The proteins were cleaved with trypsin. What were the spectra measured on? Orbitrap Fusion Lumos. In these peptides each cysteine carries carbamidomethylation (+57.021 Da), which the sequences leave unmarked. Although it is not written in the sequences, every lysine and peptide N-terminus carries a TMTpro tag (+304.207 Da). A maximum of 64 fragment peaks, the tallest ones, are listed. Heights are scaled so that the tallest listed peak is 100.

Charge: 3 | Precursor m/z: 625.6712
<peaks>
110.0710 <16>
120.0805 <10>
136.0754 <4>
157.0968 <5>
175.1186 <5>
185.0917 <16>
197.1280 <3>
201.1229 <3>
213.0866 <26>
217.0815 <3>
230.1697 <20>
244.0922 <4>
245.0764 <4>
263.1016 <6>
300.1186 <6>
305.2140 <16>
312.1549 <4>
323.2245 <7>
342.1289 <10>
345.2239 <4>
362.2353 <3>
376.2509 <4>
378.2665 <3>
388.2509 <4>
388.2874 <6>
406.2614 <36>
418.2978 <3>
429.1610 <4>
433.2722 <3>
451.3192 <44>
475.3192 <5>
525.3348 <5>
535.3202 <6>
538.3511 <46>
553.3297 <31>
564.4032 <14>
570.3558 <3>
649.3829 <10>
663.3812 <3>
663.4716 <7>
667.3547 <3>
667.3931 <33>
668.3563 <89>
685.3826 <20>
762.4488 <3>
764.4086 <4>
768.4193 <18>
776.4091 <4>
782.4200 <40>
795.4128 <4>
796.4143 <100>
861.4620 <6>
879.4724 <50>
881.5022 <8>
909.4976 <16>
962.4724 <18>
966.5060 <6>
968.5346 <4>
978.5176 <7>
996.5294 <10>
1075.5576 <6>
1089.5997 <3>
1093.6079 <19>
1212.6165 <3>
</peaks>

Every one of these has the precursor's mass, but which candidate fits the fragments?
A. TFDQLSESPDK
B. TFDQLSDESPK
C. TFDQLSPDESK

Answer: C
b and y ions matched: 10 for A, 9 for B and 12 for C.

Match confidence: near certain, 99%
Fragment ions:
imm(F) 120.0805
int(SP-CO) 157.0968
int(SP) 185.0917
int(LS) 201.1229
int(PD) 213.0866
int(ES) 217.0815
int(DQ) 244.0922
int(DE) 245.0764
int(FD) 263.1016
int(SPD) 300.1186
tag ion 305.2140
int(PDE) 342.1289
a1 378.2665
b1 406.2614
int(SPDE) 429.1610
y1 451.3192
a2 525.3348
b2-H2O 535.3202
y2 538.3511
b2 553.3297
y3-H2O 649.3829
y3 667.3931
b3 668.3563
y4-H2O 764.4086
a4 768.4193
y4 782.4200
b4 796.4143
y5-H2O 861.4620
y5 879.4724
a5 881.5022
b5 909.4976
y6 966.5060
a6 968.5346
b6-H2O 978.5176
b6 996.5294